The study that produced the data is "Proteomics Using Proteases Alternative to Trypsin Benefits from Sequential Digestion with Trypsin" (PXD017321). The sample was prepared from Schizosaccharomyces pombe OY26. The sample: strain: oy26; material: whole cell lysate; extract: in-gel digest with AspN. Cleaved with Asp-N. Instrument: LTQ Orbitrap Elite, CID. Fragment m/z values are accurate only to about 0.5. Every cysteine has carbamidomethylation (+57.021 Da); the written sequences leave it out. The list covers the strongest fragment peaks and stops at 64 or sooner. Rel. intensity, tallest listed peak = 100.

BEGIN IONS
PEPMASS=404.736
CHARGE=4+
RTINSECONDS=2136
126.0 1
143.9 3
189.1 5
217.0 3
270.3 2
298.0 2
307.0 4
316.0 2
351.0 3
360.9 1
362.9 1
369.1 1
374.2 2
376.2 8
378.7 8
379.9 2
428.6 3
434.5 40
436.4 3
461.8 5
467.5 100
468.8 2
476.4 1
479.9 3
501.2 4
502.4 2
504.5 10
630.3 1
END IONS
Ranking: {"DTVSRVSLKQGAKAR": "99%"}
Monoisotopic mass: 1614.9166 Da; Share of listed intensity explained: 72%; Bonds covered: 6 of 14; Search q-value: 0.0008; Cleavage: one end was not made by the enzyme; Order not fixed by the main ion series: S4-V6, L8-A12, K13-R15
Assigned peaks: a2+ (189.1); b2+ (217.0); y3+ (374.2); y12+++ (434.5); y8++ (436.4); y13+++ (467.5); y9++ (479.9); y14+++ (501.2)